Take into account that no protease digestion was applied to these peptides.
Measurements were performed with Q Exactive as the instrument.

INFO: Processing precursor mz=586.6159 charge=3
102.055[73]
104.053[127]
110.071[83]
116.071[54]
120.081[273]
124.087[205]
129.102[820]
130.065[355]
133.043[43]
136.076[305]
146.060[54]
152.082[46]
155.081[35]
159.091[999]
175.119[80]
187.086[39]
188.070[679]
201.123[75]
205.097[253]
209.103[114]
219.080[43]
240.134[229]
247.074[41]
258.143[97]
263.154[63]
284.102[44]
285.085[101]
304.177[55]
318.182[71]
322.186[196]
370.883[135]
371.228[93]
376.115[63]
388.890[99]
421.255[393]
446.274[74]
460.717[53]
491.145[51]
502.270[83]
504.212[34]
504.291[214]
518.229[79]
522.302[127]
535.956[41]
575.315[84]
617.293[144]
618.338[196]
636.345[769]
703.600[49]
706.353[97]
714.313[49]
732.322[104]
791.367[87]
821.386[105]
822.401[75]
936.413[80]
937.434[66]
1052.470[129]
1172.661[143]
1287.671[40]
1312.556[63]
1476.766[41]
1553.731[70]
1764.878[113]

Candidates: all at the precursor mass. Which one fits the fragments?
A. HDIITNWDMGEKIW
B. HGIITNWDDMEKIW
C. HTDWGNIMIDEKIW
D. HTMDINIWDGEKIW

The answer is B.

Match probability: 99%
Peak labels: {"205.10": "y1", "318.18": "y2", "446.27": "y3", "575.32": "y4", "706.35": "y5", "821.39": "y6", "936.41": "y7", "421.26": "b4", "522.30": "b5", "636.35": "b6", "1052.47": "b9", "1312.56": "b11", "1553.73": "b13", "187.09": "y1-H2O", "504.29": "b5-H2O", "618.34": "b6-H2O", "460.72": "b8-NH3++", "518.23": "b9-NH3++", "219.08": "int DM-CO", "240.13": "int EK-H2O", "247.07": "int DM", "258.14": "int EK", "371.23": "int EKI", "376.12": "int DME", "491.15": "int DDME", "502.27": "int MEKI", "504.21": "int DMEK", "102.06": "immonium E", "104.05": "immonium M", "110.07": "immonium H", "159.09": "immonium W"}